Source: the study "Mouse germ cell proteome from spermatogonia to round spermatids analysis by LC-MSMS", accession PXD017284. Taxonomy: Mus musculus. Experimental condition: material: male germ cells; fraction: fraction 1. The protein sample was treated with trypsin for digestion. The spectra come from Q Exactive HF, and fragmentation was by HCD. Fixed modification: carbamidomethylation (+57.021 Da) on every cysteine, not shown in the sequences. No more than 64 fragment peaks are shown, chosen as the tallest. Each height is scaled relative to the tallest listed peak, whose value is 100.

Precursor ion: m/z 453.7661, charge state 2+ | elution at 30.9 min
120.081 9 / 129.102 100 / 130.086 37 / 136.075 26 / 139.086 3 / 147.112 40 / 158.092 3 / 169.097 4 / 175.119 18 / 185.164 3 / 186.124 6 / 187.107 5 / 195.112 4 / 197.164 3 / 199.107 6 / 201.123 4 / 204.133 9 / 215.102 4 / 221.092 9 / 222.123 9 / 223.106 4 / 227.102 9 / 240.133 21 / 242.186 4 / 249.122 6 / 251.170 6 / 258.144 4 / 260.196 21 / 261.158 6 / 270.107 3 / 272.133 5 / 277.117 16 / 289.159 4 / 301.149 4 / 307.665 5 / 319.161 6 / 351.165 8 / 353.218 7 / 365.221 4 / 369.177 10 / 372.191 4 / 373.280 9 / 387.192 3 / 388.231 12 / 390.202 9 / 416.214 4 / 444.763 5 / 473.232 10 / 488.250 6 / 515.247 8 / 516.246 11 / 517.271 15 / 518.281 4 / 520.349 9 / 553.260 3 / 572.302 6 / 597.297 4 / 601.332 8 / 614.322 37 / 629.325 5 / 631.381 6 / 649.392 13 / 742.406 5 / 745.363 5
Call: EKEFLLK
Probability: 0.99
Mods: none
Monoisotopic mass: 905.5222 Da
Share of listed intensity explained: 49%
Backbone bonds with an ion: 5 of 6
Residues the ladder does not order: E1-K2
Peaks accounted for:
147.11,y1
260.20,y2
373.28,y3
520.35,y4
649.39,y5
258.14,b2
129.10,y1-18
130.09,y1-17
242.19,y2-18
631.38,y5-18
240.13,b2-18
369.18,b3-18
516.25,b4-18
629.33,b5-18
742.41,b6-18
444.76,precursor-18^2+
372.19,internal-EFL-18
390.20,internal-EFL
120.08,imm F
Probable second peptide in the scan: VDGKDVMPEVNR (3+), giving y1 175.12, b2 215.10, y2 289.16, y3 388.23, b5 515.25, y4 517.27, y5 614.32, y6 745.36